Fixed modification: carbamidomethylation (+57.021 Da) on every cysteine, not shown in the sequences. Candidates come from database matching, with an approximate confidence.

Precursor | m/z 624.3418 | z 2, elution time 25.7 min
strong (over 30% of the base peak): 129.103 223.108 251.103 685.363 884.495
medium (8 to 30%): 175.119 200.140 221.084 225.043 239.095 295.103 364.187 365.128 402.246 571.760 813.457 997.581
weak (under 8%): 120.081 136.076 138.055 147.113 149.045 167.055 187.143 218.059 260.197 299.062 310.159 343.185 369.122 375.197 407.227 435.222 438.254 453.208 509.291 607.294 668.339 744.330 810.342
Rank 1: SYIAKPADVQR
Conf.: 99%
Calculated monoisotopic mass: 1246.6670 Da
Mass error: +1.7 ppm
Cleavages seen: 6 of 10
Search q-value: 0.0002
From protein: Large ribosomal subunit protein uL13 (rplM, Q18CJ1)
Observed mass: 1246.669 Da
Fragment annotation: 175.119 y1, 402.246 y3, 685.363 y6, 343.185 y6^2+, 813.457 y7, 884.495 y8, 997.581 y9, 251.103 b2, 364.187 b3, 435.222 b4, 668.339 y6-NH3, 223.108 a2, 407.227 a4, 200.140 int. AK, 136.076 Y immonium

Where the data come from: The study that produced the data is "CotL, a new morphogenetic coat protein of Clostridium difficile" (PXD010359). Origin (species): Clostridioides difficile 630. Experimental condition: strain: 630; material: spores; extract: total spore proteins, urea 8 M. The sample was digested using trypsin. Which instrument and fragmentation? Q Exactive HF and HCD.